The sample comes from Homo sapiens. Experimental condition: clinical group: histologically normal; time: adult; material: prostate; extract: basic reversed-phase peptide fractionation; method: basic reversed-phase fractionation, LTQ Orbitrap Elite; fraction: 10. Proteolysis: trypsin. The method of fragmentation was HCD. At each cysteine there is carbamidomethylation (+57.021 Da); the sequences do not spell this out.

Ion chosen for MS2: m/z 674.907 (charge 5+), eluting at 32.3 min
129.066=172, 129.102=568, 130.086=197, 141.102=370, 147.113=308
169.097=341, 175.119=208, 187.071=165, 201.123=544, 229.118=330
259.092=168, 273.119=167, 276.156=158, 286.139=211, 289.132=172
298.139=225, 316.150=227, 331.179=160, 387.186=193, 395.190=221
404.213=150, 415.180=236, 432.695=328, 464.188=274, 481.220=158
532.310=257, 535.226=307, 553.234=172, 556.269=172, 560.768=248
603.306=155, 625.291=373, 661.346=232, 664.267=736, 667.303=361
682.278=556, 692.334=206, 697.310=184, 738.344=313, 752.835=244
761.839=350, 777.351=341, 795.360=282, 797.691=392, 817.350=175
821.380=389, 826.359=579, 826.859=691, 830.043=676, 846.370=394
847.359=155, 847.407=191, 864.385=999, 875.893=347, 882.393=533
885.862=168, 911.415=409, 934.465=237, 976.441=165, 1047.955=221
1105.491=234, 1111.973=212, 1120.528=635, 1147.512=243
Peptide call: EQSHAEISPPAESGQAVEECKEEGEEKQEK selected as M+1
Reliability: 90%
Elemental formula: C137H217N39O58S
From protein: A-kinase anchor protein 12 (AKAP12, Q02952)
Residues: 246-275
Taxon: Homo sapiens
Neutral mass: 3369.499 Da (M+1 peak)
Order not shown by the fragments: E1-A5, E12-Q15, C20-K21, G24-E25
Peak annotations:
864.385 → b8-18
664.267 → b6-18
826.859 → y13^2 iso1
830.043 → y22^3
826.359 → y13^2
129.102 → y1-18
682.278 → b6
201.123 → internal IS
882.393 → b8
911.415 → y15^2
797.691 → y21^3
141.102 → internal PA-28
761.839 → y12^2
875.893 → y14^2
169.097 → internal PA
777.351 → b7-18
229.118 → internal VE
432.695 → b8-18^2
147.113 → y1
535.226 → b5-18
795.360 → b7
464.188 → b4-18
532.310 → y4
752.835 → y12-18^2
1147.512 → y20^2
1105.491 → y9
661.346 → y5
298.139 → internal PAE
395.190 → internal PPAE
1111.973 → y19^2
130.086 → y1-17
387.186 → y3-17
847.407 → y7
697.310 → y11^2
817.350 → y13-18^2
289.132 → internal CK
553.234 → b5
259.092 → internal EE
273.119 → internal SGQ
187.071 → internal EG
976.441 → y8
331.179 → y5^2
276.156 → y2
481.220 → b9-18^2
404.213 → y3